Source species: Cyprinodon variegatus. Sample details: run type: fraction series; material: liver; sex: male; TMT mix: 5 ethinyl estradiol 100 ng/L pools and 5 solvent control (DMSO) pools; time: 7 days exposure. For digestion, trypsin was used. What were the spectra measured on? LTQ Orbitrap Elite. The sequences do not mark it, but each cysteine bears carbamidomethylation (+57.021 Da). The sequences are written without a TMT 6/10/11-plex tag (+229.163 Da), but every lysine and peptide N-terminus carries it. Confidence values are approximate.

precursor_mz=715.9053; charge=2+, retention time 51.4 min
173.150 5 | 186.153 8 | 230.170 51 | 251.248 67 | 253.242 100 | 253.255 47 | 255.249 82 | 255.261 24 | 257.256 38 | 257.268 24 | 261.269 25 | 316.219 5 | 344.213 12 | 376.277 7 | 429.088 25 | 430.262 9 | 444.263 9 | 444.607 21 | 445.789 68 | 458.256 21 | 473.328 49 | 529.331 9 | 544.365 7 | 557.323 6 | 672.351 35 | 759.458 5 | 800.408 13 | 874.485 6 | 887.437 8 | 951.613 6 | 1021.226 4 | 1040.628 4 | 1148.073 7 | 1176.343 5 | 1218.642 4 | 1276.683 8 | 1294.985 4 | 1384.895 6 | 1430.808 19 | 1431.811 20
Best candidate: NNVDQSAPK (0.99)
PTMs: only the fixed ones | Chemical formula: C55[13C]8H105N15[15N]2O20 | Error: +2.1 ppm | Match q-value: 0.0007 | Cleavage: one end was not made by the enzyme
Fragment annotation:
376.277  y1
473.328  y2
544.365  y3
759.458  y5
874.485  y6
344.213  b1
458.256  b2
557.323  b3
672.351  b4
800.408  b5
887.437  b6
316.219  a1
430.262  a2
529.331  a3
1430.808  precursor
230.170  intact tag
1431.811  precursor 13C